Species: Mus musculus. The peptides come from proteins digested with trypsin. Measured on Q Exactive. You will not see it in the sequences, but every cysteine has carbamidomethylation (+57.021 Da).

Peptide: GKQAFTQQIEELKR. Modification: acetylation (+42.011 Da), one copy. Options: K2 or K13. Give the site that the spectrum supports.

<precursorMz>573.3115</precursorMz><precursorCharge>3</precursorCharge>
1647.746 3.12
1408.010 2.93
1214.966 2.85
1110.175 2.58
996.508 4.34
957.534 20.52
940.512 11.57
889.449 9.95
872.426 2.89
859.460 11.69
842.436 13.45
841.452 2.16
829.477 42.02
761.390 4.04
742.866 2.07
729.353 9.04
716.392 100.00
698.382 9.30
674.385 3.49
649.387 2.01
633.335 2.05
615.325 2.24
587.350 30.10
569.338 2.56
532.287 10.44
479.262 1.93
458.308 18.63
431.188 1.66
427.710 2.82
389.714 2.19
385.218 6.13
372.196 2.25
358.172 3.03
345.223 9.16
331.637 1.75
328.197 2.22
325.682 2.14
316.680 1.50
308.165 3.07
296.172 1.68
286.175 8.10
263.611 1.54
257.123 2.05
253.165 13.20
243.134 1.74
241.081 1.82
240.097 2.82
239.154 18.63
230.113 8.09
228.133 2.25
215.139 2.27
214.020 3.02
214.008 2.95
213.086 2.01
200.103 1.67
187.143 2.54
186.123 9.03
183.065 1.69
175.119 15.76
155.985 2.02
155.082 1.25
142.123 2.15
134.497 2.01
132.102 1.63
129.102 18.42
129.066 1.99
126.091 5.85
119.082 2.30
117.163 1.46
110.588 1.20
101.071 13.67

Compatible with y4+ at 587.350, y5+ at 716.392 and y6+ at 829.477: K13. Not compatible: K2. The site of modification is K13; the peptide is GKQAFTQQIEELK[+42.0106]R.

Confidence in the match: very high
Peak labels: 175.119: y1+ | 345.223: y2+ | 458.308: y3+ | 587.350: y4+ | 716.392: y5+ | 829.477: y6+ | 957.534: y7+ | 186.123: b2+ | 385.218: b4+ | 532.287: b5+ | 633.335: b6+ | 761.390: b7+ | 889.449: b8+ | 328.197: y2-NH3+ | 569.338: y4-H2O+ | 698.382: y5-H2O+ | 940.512: y7-NH3+ | 296.172: b3-H2O+ | 615.325: b6-H2O+ | 308.165: b6-H2O++ | 372.196: b7-H2O++ | 872.426: b8-NH3+ | 859.460: prec++ | 200.103: internal QA | 215.139: internal IE-CO | 230.113: internal TQ | 243.134: internal IE | 257.123: internal QQ | 358.172: internal TQQ | 101.071: Q immonium | 126.091: K(ac)-NH3 immonium